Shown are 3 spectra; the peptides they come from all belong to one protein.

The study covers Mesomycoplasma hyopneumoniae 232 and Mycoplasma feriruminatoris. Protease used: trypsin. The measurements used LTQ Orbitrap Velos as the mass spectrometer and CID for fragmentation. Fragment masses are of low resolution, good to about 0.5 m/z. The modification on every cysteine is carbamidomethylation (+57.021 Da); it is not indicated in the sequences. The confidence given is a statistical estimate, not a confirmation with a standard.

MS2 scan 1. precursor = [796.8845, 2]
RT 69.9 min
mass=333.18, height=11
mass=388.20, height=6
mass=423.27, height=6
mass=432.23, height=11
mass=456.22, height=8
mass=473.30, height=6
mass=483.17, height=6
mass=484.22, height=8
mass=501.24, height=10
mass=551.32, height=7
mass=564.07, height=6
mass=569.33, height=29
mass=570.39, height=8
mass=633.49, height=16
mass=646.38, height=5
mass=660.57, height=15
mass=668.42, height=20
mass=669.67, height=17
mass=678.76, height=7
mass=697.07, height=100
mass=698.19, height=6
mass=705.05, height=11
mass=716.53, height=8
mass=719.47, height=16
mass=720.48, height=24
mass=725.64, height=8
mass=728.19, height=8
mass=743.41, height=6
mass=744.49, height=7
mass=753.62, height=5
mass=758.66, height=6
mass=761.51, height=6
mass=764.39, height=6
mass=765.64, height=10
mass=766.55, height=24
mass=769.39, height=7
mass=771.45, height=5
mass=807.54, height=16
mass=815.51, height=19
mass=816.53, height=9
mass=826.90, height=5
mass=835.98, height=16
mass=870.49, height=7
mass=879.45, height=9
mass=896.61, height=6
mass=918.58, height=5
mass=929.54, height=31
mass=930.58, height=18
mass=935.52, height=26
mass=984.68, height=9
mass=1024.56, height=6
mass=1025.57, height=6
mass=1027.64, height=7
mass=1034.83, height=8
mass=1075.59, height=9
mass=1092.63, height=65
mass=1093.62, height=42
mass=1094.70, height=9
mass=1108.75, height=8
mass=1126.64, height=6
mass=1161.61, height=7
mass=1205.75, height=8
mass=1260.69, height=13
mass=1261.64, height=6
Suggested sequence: SGENIYNFVHVGEK, probability 90%
What each peak is:
y3	333.18
b4	388.20
y4	432.23
a5	473.30
b5-H2O	483.17
b5-NH3	484.22
b5	501.24
y5-H2O	551.32
y5	569.33
y5+i	570.39
b6-H2O	646.38
y11^2	660.57
y6	668.42
y13^2	753.62
y7	815.51
y7+i	816.53
y8	929.54
y8+i	930.58
b9	1024.56
y9-NH3	1075.59
y9	1092.63
y9+i	1093.62
b10	1161.61
y10	1205.75
b11	1260.69
b11+i	1261.64

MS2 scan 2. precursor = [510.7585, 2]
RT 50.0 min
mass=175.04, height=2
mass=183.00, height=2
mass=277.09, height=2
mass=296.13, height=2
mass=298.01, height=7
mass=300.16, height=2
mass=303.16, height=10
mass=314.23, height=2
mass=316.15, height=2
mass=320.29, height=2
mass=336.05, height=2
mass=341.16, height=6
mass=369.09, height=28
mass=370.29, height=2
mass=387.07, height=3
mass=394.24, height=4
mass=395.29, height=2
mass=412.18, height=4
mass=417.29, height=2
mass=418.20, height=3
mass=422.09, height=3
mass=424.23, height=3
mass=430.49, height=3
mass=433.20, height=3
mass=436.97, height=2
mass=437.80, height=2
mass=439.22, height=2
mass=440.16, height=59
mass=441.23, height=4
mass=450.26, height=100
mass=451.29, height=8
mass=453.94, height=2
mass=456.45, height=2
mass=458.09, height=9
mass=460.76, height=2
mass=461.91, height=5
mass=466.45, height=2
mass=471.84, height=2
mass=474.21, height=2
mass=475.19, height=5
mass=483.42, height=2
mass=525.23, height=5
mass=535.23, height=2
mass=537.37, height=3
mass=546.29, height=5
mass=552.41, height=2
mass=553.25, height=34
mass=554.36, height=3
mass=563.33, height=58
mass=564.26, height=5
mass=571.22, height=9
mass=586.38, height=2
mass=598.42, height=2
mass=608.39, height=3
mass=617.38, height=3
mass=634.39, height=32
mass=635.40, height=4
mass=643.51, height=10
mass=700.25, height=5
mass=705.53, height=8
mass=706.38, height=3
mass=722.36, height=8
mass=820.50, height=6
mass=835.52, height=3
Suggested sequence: EADAAIFQR, probability 99%
What each peak is:
y1	175.04
b2-H2O	183.00
y2	303.16
b3	316.15
b4-H2O	369.09
b4	387.07
y3-NH3	433.20
b5-H2O	440.16
b5-H2O+i	441.23
y3	450.26
y3+i	451.29
b5	458.09
y4-NH3	546.29
b6-H2O	553.25
b6-H2O+i	554.36
y4	563.33
y4+i	564.26
b6	571.22
y5-NH3	617.38
y5	634.39
y5+i	635.40
b7-H2O	700.25
y7	820.50

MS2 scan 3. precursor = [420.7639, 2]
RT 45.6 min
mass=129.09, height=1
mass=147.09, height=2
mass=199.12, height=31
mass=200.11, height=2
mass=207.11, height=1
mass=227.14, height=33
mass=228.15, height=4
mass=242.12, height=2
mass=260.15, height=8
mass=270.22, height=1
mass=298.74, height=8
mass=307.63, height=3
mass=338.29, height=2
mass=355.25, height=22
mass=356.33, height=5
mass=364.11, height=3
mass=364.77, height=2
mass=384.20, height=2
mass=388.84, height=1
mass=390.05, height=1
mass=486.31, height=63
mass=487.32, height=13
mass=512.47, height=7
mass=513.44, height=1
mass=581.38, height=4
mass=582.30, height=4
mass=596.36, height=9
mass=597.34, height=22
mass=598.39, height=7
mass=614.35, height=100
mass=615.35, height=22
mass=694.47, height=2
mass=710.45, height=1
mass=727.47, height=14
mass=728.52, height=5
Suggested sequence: ILQPELK, probability 99%
What each peak is:
y1	147.09
a2	199.12
b2	227.14
y2-H2O	242.12
y2	260.15
y5-H2O^2	298.74
y5^2	307.63
b3	355.25
b3+i	356.33
y4	486.31
y4+i	487.32
b5	581.38
y5-H2O	596.36
y5-NH3	597.34
y5-NH3+i	598.39
y5	614.35
y5+i	615.35
b6	694.47
y6	727.47
y6+i	728.52

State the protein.
Protein translocase subunit SecF (secD, Q601R2, Mesomycoplasma hyopneumoniae).

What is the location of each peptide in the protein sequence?
EADAAIFQR (76-84), SGENIYNFVHVGEK (237-250), ILQPELK (261-267).

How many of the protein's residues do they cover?
3% coverage, from 30 of 865 residues.